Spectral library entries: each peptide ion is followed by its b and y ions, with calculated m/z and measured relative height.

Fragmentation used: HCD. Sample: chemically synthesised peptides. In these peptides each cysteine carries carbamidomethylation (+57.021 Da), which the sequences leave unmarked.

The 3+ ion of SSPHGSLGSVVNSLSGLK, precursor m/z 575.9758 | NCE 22
147.11	5	y(1)
175.07	2	b(2)
317.22	4	y(3)
359.71	7	y(7)²⁺
404.25	9	y(4)
405.69	7	b(9)²⁺
409.18	1	b(4)
409.24	28	y(8)²⁺
455.22	36	b(10)²⁺
458.78	7	y(9)²⁺
502.29	2	y(10)²⁺
504.76	26	b(11)²⁺
517.33	10	y(5)
561.78	8	b(12)²⁺
604.37	27	y(6)
605.30	5	b(13)²⁺
661.84	2	b(14)²⁺
666.32	3	b(7)
705.35	3	b(15)²⁺
718.41	100	y(7)
723.34	7	b(8)
733.87	3	b(16)²⁺
776.43	6	y(16)²⁺
790.41	3	b(17)²⁺
810.37	27	b(9)
817.48	62	y(8)
909.44	42	b(10)
916.55	3	y(9)
1008.51	7	b(11)

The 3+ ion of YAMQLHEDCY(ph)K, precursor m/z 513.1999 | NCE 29
147.11	14	y(1)
235.11	22	b(2)
390.14	3	y(2)
466.15	12	y(6)²⁺
522.70	16	y(7)²⁺
550.17	8	y(3)
586.73	8	y(8)²⁺
652.25	100	y(9)²⁺
665.20	10	y(4)
687.76	91	y(10)²⁺
794.24	12	y(5)
931.30	29	y(6)
1044.39	17	y(7)

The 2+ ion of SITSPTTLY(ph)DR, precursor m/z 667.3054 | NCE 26
175.12	12	y(1)
201.12	40	b(2)
290.15	1	y(2)
302.17	19	b(3)
389.20	7	b(4)
473.21	100	y(7)²⁺
516.72	21	y(8)²⁺
533.18	11	y(3)
567.25	18	y(9)²⁺
587.30	1	b(6)
646.26	13	y(4)
747.31	20	y(5)
848.35	12	y(6)
945.41	100	y(7)
1032.44	39	y(8)
1133.49	52	y(9)

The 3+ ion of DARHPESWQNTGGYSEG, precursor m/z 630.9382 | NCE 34
187.07	100	b(2)
205.08	10	y(2)
292.11	16	y(3)
343.17	28	b(3)
353.67	12	b(6)²⁺
397.18	13	b(7)²⁺
480.23	56	b(4)
490.22	10	b(8)²⁺
554.25	30	b(9)²⁺
577.28	3	b(5)
611.27	35	b(10)²⁺
661.80	16	b(11)²⁺
690.31	15	b(12)²⁺
706.33	21	b(6)
718.82	46	b(13)²⁺
793.36	14	b(7)
800.35	7	b(14)²⁺
979.44	13	b(8)
1107.50	12	b(9)
1221.54	3	b(10)

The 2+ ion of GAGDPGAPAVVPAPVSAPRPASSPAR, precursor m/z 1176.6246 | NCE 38
175.12	13	y(1)
301.11	5	b(4)
343.21	4	y(3)
398.17	3	b(5)
430.24	2	y(4)
455.19	2	b(6)
517.27	2	y(5)
526.23	17	b(7)
623.28	2	b(8)
646.86	4	y(13)²⁺
685.36	10	y(7)
694.32	3	b(9)
730.90	15	y(15)²⁺
780.44	5	y(16)²⁺
793.38	1	b(10)
829.97	1	y(17)²⁺
892.45	2	b(11)
914.02	16	y(19)²⁺
938.52	3	y(9)
949.53	3	y(20)²⁺
978.04	2	y(21)²⁺
1009.55	1	y(10)
1026.57	100	y(22)²⁺
1096.59	2	y(11)
1292.71	3	y(13)
1460.80	12	y(15)
1559.87	1	y(16)

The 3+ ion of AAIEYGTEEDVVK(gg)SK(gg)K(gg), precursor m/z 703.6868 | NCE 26
143.08	10	b(2)
256.17	17	b(3)
261.16	24	y(1)
385.21	15	b(4)
503.29	8	y(2)
548.27	6	b(5)
590.33	30	y(3)
752.88	8	y(10)²⁺
781.39	44	y(11)²⁺
832.46	24	y(4)
862.93	100	y(12)²⁺
927.45	79	y(13)²⁺
931.53	20	y(5)
983.99	19	y(14)²⁺
1019.51	14	y(15)²⁺
1030.60	7	y(6)

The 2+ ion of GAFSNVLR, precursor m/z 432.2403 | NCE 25
129.07	17	b(2)
175.12	11	y(1)
276.13	9	b(3)
288.20	14	y(2)
363.17	3	b(4)
368.21	46	y(6)²⁺
387.27	13	y(3)
501.31	43	y(4)
588.35	100	y(5)
735.41	45	y(6)